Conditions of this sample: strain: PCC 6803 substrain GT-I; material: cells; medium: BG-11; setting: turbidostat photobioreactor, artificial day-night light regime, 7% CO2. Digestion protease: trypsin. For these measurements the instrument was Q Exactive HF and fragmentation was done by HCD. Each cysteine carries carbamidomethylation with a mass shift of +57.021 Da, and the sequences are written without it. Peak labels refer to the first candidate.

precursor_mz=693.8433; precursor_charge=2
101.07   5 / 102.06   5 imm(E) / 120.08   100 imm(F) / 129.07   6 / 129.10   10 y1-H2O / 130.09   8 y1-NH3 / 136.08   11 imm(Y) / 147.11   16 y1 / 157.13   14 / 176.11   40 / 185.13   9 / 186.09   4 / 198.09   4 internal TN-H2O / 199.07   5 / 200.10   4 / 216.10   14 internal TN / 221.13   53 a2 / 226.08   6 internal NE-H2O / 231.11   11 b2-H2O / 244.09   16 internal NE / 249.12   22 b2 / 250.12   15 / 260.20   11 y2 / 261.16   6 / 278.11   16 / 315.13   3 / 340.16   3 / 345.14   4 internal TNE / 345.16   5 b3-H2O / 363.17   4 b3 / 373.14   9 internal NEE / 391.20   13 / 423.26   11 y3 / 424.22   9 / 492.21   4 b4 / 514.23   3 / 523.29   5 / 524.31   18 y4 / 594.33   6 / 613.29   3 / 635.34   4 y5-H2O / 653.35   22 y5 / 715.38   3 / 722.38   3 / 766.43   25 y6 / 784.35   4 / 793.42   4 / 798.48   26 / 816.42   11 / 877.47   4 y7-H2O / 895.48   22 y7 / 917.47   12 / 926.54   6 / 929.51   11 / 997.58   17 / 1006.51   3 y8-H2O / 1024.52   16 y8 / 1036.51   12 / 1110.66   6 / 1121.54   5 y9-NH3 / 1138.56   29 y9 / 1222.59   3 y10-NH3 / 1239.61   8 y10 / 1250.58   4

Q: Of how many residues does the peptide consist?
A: 11 residues in total.

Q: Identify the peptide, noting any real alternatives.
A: FTNEEIETYLK
ID confidence: near certain, 99%
Further peaks fit a co-eluting peptide: NYIAQPVLNLSR, 2+, precursor 694.39. Ions: 278.11 = b2, 391.20 = b3, 798.48 = y7, 926.54 = y8, 997.58 = y9, 1110.66 = y10